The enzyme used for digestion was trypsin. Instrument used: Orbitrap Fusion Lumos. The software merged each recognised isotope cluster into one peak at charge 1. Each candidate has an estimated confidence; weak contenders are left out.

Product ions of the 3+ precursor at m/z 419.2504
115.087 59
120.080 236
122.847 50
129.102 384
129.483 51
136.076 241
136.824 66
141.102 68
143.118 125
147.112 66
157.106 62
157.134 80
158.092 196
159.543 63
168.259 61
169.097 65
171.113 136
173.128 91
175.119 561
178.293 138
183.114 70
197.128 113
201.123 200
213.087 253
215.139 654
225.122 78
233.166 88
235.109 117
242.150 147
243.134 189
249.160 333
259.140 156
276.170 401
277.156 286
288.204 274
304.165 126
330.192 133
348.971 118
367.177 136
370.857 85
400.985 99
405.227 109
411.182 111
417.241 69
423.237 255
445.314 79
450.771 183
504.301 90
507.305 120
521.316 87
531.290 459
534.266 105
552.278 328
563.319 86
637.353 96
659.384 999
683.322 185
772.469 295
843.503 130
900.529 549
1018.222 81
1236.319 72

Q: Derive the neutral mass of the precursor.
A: Multiplying (m/z − 1.00728) by 3 gives a neutral mass of 1254.729 Da.

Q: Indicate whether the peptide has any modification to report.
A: Negative.

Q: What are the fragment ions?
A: y5 = 659.38, a2 = 215.14, y1 = 175.12, y8 = 900.53, y4 = 531.29, y6 = 772.47, y2 = 288.20, y1-17 = 158.09, b2 = 243.13, y8^2 = 450.77, int. LGA = 242.15, int. LG = 171.11, y5^2 = 330.19, y7 = 843.50, int. LG-28 = 143.12, y9^2 = 507.31, y10-17^2 = 563.32, b2-18 = 225.12, y3 = 417.24

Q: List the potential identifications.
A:
1. LELGAIKNELR (0.99)